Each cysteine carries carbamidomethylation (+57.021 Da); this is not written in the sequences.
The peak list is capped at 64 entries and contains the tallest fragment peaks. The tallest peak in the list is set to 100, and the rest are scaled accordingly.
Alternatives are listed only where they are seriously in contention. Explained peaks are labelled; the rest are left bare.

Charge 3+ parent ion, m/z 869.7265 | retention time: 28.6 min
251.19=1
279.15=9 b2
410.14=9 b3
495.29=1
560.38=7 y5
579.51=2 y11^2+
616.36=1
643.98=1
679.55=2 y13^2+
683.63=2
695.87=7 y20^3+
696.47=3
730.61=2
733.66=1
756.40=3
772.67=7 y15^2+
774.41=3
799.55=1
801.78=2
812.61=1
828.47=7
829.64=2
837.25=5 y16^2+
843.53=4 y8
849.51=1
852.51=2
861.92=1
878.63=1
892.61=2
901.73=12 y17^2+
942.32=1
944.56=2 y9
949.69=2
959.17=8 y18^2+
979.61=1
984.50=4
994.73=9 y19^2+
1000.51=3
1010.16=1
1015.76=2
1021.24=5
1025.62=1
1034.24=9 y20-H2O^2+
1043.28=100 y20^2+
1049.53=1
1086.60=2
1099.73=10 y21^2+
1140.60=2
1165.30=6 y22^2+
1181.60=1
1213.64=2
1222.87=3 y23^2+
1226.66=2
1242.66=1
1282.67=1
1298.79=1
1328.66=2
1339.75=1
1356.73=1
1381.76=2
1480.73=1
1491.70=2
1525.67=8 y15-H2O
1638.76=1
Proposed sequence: YDMLPADEEGEAEGRTPADNATVR
Chance of being right: 0.99
Molecular formula: C107H167N31O43S | Calculated mass: 2606.1555 Da | Mass error: +0.8 ppm | Bond coverage: 14 of 23 | Measured neutral mass: 2606.158 Da

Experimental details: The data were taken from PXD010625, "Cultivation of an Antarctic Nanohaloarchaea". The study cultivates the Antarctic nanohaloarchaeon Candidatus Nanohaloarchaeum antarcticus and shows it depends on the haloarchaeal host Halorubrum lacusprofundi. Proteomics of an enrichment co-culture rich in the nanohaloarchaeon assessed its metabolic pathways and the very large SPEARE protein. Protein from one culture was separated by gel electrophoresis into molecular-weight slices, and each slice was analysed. The digesting enzyme was trypsin. MS instrument: Orbitrap Fusion Lumos. Fragment tolerance: 0.5 m/z.